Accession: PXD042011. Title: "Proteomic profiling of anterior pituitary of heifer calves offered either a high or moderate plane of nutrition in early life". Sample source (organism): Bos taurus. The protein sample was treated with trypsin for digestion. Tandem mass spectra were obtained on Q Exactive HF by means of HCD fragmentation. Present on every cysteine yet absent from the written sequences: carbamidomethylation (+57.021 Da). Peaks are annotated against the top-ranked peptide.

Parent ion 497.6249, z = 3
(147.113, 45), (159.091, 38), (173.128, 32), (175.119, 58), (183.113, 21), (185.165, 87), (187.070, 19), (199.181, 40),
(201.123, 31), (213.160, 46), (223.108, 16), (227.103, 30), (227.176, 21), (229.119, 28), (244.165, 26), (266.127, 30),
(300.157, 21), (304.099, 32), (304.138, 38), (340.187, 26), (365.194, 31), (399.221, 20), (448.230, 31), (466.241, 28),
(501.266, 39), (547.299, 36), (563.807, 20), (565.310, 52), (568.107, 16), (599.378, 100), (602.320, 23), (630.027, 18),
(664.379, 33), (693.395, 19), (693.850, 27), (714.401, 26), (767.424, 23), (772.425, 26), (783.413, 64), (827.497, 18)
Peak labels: y1+ 147.113; y5+ 599.378; y6+ 714.401; b2+ 266.127; b3+ 365.194; b4+ 466.241; b5+ 565.310; b6+ 664.379; b4-H2O+ 448.230; b5-H2O+ 547.299; internal-PEI 340.187
Peptide call: HQVTVVLDPEILK (prob. 0.99)
Monoisotopic mass: 1489.8504 Da
Precursor error: +1.6 ppm
Share of listed intensity explained: 33%
Bond coverage: 8 of 12
Observed mass: 1489.853 Da